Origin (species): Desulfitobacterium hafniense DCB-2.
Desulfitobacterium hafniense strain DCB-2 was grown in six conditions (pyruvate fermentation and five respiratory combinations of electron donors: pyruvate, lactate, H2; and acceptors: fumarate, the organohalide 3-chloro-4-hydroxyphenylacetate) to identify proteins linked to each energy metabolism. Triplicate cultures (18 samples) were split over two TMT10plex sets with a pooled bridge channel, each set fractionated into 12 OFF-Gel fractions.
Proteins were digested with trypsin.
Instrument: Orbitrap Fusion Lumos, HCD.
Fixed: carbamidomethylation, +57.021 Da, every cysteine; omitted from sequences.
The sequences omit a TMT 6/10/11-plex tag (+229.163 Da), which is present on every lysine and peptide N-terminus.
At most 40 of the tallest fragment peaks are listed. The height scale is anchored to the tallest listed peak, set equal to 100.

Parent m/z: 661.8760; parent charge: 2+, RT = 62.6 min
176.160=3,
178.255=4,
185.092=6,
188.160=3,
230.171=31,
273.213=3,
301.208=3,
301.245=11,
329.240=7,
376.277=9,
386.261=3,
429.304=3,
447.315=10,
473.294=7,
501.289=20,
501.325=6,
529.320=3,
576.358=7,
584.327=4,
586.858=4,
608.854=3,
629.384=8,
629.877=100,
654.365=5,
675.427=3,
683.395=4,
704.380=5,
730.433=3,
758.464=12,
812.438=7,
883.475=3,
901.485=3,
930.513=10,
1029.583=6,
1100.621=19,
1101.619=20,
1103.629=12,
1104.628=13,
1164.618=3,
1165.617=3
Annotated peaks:
mz,ion
376.277,y(1)
447.315,y(2)
576.358,y(3)
675.427,y(4)
329.240,b(1)
386.261,b(2)
501.289,b(3)
429.304,y(2)-H2O
758.464,y(5)-CH4SO
930.513,y(7)-CH4SO
584.327,b(4)-CH4SO
683.395,b(5)-CH4SO
812.438,b(6)-CH4SO
883.475,b(7)-CH4SO
301.245,a(1)
473.294,a(3)
629.877,parent-CH4SO^2
230.171,whole tag
Interpretation: VGDM[+15.9949]VQ[+0.9840]AK (confidence 0.99)
Mods: oxidation on M4 and deamidation on Q6; Formula: C51[13C]8H101N11[15N]2O18S; Calculated monoisotopic mass: 1321.7317 Da; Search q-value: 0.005; Observed mass: 1321.737 Da